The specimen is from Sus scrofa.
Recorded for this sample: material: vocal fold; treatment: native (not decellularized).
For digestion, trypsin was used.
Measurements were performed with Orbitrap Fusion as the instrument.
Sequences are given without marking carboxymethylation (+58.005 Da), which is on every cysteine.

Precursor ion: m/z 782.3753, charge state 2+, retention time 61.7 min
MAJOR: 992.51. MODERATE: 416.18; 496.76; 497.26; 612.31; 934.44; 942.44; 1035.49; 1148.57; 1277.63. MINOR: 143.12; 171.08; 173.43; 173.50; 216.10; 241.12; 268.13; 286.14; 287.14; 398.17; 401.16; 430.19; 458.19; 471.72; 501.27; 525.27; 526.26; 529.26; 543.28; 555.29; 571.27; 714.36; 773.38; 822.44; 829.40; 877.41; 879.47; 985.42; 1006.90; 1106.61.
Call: TGGAEITGYYVNYR, probability 99%
Calculated monoisotopic mass: 1562.7365 Da
Matched intensity: 34%
Backbone bonds with an ion: 7 of 13
Order not fixed by the main ion series: T1-G3, Y10-R14
Assignments:
b3: 216.10
b4: 287.14
b5-H2O: 398.17
b5: 416.18
a6: 501.27
b6: 529.26
y5: 714.36
y6: 877.41
y7: 934.44
y8: 1035.49
y9: 1148.57
y10: 1277.63